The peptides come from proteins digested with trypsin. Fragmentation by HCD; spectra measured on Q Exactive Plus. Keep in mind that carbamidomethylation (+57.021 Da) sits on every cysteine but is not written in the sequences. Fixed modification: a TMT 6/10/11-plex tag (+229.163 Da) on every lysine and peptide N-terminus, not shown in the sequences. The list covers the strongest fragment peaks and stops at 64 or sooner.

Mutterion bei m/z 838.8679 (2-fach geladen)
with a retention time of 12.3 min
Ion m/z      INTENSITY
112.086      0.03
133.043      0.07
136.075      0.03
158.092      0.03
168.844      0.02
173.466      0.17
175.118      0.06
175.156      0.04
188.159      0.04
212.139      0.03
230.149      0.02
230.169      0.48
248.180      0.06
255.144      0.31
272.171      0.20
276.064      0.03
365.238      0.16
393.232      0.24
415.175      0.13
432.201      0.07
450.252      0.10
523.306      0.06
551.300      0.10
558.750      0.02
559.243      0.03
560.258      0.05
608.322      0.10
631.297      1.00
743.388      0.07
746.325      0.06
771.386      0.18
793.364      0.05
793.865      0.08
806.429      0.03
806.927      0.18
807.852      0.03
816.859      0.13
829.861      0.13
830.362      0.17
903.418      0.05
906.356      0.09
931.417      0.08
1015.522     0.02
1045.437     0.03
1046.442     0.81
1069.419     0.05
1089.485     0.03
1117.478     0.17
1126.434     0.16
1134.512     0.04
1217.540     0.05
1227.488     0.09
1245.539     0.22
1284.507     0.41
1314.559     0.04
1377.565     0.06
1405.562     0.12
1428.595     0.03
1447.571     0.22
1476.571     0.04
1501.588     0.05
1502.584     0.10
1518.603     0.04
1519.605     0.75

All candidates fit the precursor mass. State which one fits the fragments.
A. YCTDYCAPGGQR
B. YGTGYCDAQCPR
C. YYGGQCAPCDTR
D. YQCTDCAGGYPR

Option B: YGTGYCDAQCPR. How many b and y ions does each candidate match? 3 for A, 21 for B, 3 for C and 5 for D.

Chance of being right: 0.99
Fragment matches: 175.118 -> y(1); 272.171 -> y(2); 432.201 -> y(3); 560.258 -> y(4); 631.297 -> y(5); 746.325 -> y(6); 906.356 -> y(7); 1069.419 -> y(8); 1126.434 -> y(9); 1227.488 -> y(10); 1284.507 -> y(11); 393.232 -> b(1); 450.252 -> b(2); 551.300 -> b(3); 608.322 -> b(4); 771.386 -> b(5); 931.417 -> b(6); 1046.442 -> b(7); 1117.478 -> b(8); 1245.539 -> b(9); 1405.562 -> b(10); 158.092 -> y(1)-NH3; 255.144 -> y(2)-NH3; 415.175 -> y(3)-NH3; 365.238 -> a(1); 523.306 -> a(3); 743.388 -> a(5); 903.418 -> a(6); 1089.485 -> a(8); 1217.540 -> a(9); 1377.565 -> a(10); 829.861 -> prec-H2O 2+; 830.362 -> prec-NH3 2+; 276.064 -> int CD; 112.086 -> R-NH3 immonium; 133.043 -> C(cam) immonium; 136.075 -> Y immonium; 230.169 -> whole tag